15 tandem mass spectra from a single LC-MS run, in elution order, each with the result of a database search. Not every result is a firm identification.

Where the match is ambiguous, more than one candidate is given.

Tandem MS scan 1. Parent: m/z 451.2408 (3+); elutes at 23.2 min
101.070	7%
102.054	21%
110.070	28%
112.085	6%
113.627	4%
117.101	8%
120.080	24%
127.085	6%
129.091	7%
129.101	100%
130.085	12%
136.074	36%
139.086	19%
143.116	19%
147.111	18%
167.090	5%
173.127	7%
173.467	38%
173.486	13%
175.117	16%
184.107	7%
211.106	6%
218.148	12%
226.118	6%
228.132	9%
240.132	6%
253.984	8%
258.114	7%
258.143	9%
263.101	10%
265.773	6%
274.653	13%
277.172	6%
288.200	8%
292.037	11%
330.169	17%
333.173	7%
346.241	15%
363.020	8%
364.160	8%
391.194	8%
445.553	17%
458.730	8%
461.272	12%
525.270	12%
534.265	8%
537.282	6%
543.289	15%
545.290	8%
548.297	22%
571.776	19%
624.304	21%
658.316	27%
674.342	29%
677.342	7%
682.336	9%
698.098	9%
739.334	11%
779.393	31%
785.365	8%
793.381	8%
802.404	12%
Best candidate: unidentified
Precursor neutral mass: 1350.701 Da

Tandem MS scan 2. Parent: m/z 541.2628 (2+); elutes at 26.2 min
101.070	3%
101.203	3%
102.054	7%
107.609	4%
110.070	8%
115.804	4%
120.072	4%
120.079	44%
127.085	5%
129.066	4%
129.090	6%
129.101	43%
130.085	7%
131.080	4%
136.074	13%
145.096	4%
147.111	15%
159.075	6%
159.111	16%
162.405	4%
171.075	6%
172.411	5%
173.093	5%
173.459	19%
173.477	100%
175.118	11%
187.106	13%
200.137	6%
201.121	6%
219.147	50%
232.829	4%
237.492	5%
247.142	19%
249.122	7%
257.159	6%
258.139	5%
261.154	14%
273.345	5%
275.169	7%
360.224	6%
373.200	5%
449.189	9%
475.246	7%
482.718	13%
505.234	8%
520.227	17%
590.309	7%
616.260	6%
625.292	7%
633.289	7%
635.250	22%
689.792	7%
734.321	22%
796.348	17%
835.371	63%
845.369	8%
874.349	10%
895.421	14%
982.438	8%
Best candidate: VFTGSDAEQK
How sure: 0.95
Modified residues: none; Elemental formula: C46H72N12O18; Calculated monoisotopic mass: 1080.5088 Da; Error: +2.1 ppm; Precursor neutral mass: 1080.511 Da
Fragment annotation:
mz,ion
147.111,y1
275.169,y2
475.246,y4
734.321,y7
835.371,y8
982.438,y9
247.142,b2
129.101,y1-H2O
130.085,y1-NH3
257.159,y2-H2O
258.139,y2-NH3
482.718,y9-H2O^2
219.147,a2
101.070,imm(Q)
102.054,imm(E)
120.079,imm(F)

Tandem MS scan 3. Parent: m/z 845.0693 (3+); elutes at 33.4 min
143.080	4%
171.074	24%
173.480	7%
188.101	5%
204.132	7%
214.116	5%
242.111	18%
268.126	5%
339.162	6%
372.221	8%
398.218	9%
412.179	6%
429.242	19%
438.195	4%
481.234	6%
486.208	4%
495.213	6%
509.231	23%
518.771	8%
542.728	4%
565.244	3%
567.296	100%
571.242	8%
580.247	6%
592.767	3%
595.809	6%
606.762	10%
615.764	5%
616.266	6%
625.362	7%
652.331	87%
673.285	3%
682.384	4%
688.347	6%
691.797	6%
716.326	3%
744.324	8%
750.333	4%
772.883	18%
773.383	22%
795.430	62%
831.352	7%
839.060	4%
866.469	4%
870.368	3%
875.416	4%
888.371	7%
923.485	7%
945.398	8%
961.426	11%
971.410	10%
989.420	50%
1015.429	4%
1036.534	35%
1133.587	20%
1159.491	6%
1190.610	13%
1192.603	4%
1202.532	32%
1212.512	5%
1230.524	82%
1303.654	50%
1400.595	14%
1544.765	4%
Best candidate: no confident match
Precursor neutral mass: 2532.186 Da

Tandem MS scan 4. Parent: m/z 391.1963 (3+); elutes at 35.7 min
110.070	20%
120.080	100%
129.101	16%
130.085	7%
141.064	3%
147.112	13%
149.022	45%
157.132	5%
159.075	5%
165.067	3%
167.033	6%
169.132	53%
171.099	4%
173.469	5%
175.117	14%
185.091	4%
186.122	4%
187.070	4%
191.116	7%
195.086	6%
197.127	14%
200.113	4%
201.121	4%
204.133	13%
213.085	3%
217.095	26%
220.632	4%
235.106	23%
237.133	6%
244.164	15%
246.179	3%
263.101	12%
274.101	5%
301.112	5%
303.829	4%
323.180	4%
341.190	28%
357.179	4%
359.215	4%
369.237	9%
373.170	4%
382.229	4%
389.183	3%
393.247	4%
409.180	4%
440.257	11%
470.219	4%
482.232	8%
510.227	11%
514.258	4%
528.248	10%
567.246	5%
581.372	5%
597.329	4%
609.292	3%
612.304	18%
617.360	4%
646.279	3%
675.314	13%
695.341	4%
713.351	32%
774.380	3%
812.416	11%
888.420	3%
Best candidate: unidentified
Precursor neutral mass: 1170.567 Da

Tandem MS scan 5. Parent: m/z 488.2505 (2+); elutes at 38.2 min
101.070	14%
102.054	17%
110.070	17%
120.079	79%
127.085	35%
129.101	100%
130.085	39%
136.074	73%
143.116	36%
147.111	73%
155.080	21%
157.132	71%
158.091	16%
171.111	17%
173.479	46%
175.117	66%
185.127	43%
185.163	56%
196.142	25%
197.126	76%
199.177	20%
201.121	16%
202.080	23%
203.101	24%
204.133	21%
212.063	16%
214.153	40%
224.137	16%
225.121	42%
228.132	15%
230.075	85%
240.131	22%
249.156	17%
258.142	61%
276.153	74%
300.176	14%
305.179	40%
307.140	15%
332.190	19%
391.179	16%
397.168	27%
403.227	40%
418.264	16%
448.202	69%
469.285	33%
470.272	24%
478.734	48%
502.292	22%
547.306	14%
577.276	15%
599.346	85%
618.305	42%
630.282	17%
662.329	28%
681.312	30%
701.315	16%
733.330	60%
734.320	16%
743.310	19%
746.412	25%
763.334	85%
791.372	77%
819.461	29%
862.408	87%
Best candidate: LAEDELTGK
How sure: 0.90
Modified residues: none; Elemental formula: C41H70N10O17; Calculated monoisotopic mass: 974.4920 Da; Error: -5.7 ppm; Precursor neutral mass: 974.486 Da
Fragment annotation:
mz,ion
147.111,y1
204.133,y2
305.179,y3
418.264,y4
547.306,y5
662.329,y6
791.372,y7
862.408,y8
185.127,b2
129.101,y1-H2O
130.085,y1-NH3
201.121,y4-NH3^2
157.132,a2
102.054,imm(E)

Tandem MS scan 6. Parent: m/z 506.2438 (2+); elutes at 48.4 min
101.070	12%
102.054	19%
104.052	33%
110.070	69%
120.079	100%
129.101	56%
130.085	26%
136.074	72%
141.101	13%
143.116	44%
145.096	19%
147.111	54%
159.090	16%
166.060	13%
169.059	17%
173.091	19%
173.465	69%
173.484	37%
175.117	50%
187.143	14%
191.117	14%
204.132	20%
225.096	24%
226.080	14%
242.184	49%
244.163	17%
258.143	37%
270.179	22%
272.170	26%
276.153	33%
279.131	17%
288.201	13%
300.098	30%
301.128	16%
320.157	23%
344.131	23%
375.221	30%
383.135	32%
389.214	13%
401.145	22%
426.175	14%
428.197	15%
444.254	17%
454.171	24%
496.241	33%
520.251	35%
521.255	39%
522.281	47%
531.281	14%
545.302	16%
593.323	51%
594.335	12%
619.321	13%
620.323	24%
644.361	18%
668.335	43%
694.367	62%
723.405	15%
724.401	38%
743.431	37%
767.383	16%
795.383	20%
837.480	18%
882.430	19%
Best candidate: EGMTAFVEK
How sure: 0.95
Modified residues: none; Elemental formula: C44H70N10O15S; Calculated monoisotopic mass: 1010.4743 Da; Error: -1.2 ppm; Precursor neutral mass: 1010.473 Da
Fragment annotation:
mz,ion
147.111,y1
276.153,y2
375.221,y3
593.323,y5
694.367,y6
882.430,y8
129.101,y1-H2O
130.085,y1-NH3
258.143,y2-H2O
169.059,b2-H2O
300.098,b3-H2O
401.145,b4-H2O
102.054,a1
320.157,internal-TAF
104.052,imm(M)
120.079,imm(F)

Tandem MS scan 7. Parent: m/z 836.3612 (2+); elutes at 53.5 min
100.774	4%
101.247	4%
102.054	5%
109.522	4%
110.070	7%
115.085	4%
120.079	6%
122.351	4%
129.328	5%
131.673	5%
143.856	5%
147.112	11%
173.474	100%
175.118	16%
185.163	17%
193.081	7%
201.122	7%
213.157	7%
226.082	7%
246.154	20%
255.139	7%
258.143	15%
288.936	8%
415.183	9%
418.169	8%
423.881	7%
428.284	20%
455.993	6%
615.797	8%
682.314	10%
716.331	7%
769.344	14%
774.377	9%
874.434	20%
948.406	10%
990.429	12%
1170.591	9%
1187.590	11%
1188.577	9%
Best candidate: TGVC(cam)SESPLC(cam)STM(ox)AR
How sure: 0.55
Precursor neutral mass: 1670.708 Da
Fragment annotation:
mz,ion
175.118,y1
246.154,y2
258.143,b3
418.169,b4
102.054,imm(E)

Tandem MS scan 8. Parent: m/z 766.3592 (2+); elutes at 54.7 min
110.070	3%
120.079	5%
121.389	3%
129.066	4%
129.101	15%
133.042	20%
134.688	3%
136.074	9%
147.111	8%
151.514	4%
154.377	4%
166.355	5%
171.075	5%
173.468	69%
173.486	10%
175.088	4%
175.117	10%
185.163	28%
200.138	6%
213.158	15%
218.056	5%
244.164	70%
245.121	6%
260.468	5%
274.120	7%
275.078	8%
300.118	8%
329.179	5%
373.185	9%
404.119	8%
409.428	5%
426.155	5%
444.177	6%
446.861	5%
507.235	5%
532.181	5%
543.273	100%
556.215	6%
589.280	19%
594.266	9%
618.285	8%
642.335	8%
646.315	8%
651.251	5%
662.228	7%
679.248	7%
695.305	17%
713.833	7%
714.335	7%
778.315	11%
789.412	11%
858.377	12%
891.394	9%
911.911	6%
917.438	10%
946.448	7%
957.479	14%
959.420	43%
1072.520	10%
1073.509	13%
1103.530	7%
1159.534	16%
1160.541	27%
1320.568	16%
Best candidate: (ac)-SSRSITYTSGGSMR
How sure: 0.95
Modified residues: acetylation on the N-terminus; Elemental formula: C61H102N20O24S; Calculated monoisotopic mass: 1530.7097 Da; Error: -3.8 ppm; Precursor neutral mass: 1530.704 Da
Fragment annotation:
mz,ion
175.117,y1
507.235,y5
594.266,y6
695.305,y7
858.377,y8
959.420,y9
1072.520,y10
1159.534,y11
373.185,b3
136.074,imm(Y)

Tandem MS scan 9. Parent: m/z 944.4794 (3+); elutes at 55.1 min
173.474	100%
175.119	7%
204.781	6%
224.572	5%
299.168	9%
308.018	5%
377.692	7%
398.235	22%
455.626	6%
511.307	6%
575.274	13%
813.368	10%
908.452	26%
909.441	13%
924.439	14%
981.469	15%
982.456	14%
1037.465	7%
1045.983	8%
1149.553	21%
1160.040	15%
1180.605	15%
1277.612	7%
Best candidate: no confident match
Precursor neutral mass: 2830.416 Da

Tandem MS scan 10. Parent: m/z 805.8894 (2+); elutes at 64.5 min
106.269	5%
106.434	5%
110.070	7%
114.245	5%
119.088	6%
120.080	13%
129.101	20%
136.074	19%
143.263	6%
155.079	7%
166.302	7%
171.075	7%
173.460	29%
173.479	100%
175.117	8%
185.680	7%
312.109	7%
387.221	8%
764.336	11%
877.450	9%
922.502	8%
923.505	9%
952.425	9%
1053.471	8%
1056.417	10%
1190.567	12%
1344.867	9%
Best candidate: no confident match
Precursor neutral mass: 1609.764 Da

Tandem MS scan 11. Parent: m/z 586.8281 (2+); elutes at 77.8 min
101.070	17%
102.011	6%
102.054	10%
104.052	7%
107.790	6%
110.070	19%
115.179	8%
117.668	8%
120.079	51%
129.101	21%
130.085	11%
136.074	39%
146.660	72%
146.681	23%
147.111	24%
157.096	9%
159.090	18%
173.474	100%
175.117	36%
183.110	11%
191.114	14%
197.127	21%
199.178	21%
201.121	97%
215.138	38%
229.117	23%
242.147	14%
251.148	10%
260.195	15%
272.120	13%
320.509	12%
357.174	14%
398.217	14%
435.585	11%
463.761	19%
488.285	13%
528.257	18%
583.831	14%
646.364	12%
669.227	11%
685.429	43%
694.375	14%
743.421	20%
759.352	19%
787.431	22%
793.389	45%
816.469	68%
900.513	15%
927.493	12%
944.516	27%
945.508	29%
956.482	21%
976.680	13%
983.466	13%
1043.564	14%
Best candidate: not identified
Precursor neutral mass: 1171.642 Da

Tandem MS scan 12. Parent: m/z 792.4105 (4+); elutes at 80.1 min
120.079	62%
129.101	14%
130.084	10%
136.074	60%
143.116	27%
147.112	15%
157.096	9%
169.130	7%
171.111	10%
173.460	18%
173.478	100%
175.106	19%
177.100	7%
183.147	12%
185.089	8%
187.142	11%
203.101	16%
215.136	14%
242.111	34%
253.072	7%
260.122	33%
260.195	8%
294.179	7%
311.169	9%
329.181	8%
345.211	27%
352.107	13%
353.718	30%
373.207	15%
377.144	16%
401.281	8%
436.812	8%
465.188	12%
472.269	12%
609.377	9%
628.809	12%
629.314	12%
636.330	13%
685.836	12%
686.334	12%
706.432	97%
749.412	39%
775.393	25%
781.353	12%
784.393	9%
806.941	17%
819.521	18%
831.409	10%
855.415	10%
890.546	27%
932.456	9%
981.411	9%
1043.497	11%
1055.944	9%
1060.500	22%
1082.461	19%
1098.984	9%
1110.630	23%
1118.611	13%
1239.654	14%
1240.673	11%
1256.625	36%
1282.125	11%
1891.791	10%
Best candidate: unidentified
Precursor neutral mass: 3165.613 Da

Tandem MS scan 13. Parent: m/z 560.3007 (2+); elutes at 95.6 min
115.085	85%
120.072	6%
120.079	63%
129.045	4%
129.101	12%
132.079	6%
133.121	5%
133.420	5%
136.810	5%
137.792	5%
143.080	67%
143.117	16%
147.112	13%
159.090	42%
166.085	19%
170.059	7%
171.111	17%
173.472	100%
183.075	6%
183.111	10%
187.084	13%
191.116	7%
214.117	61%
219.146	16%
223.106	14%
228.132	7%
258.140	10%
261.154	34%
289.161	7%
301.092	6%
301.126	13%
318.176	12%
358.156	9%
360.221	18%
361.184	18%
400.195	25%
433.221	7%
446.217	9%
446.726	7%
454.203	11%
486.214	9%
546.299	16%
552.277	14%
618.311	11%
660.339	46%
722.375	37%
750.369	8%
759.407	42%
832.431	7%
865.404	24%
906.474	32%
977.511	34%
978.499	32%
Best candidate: none found
Precursor neutral mass: 1118.587 Da

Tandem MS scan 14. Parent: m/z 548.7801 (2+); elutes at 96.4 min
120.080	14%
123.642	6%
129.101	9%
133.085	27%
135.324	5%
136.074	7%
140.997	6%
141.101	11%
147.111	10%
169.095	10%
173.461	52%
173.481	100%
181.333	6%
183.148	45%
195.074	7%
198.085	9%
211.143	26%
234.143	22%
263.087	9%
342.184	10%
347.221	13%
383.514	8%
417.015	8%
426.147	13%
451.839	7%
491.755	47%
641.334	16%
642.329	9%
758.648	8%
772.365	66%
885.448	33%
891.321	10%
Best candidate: unassigned
Precursor neutral mass: 1095.546 Da

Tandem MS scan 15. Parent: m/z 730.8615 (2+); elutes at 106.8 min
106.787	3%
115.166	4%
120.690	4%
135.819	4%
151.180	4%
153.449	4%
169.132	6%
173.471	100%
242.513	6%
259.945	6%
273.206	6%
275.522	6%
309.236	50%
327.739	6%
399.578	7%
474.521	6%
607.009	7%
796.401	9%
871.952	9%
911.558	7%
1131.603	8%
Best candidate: no peptide assigned
Precursor neutral mass: 1459.708 Da

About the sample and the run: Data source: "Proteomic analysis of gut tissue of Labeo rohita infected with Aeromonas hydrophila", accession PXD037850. The sample analysed here came from Labeo rohita. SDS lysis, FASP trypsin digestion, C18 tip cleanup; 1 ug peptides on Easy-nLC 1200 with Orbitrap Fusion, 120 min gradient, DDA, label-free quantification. Sample conditions: material: intestine tissue; treatment: vehicle (PBS injection); time: 48 hours post infection. The proteins were cleaved with trypsin. These are HCD spectra acquired on Orbitrap Fusion.